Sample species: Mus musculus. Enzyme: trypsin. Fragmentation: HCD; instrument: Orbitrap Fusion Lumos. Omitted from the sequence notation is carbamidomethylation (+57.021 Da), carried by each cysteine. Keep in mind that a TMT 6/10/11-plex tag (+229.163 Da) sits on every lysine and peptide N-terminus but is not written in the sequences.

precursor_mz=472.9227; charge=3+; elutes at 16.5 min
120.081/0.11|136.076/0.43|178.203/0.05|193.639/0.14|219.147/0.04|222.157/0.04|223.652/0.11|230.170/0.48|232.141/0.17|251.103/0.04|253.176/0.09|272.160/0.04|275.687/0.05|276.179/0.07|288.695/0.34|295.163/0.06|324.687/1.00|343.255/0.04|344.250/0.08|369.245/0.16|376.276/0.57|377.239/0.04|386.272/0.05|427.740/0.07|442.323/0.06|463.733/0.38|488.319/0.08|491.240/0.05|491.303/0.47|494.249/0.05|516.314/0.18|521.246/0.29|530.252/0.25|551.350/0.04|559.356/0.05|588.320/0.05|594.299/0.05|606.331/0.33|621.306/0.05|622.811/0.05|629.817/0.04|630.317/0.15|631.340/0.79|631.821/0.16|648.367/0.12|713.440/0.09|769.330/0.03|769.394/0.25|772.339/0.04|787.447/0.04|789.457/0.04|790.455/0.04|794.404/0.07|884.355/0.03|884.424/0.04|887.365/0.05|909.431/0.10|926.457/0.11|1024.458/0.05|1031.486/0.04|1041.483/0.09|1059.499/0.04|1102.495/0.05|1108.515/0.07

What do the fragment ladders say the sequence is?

Precursor m/z 472.9227 at 3+ works out to 1415.746 Da neutral mass.

Reading from the C-terminal end, the y series starts at water plus a proton (19.018):
y1 376.276: +357.258 = K(+229.16)
y2 491.303: +115.027 = D
y3 606.331: +115.028 = D
y4 769.394: +163.063 = Y
y5 884.424: +115.030 = D
y6 1031.486: +147.062 = F
The last y ion falls 385.27 short of MH+, which corresponds to R with the terminal +229.16

Take a proton (1.007) as the start and read the b series from the N-terminus:
b1 386.272: +385.265 = R with the terminal +229.16
b3 648.367: +262.095 = a gap (could be D + F, or M + M, in either order)
b5 926.457: +278.090 = a gap (could be D + Y, or F + M, or M + M(+15.99), in either order)
b6 1041.483: +115.026 = D
MH+ - H2O - last b ion: 357.26 = K(+229.16)

Sequence matched: RFDYDDK (theoretical mass 1415.745 Da).

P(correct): 99%
Fragment matches: {"120.081": "immonium F", "136.076": "immonium Y", "193.639": "b1^2+", "230.170": "tag ion", "324.687": "b3^2+", "376.276": "y1", "386.272": "b1", "463.733": "b5^2+", "491.303": "y2", "516.314": "b2-NH3", "521.246": "b6^2+", "588.320": "y3-H2O", "606.331": "y3", "631.340": "b3-NH3", "648.367": "b3", "769.394": "y4", "794.404": "b4-NH3", "884.424": "y5", "909.431": "b5-NH3", "926.457": "b5", "1024.458": "b6-NH3", "1031.486": "y6", "1041.483": "b6"}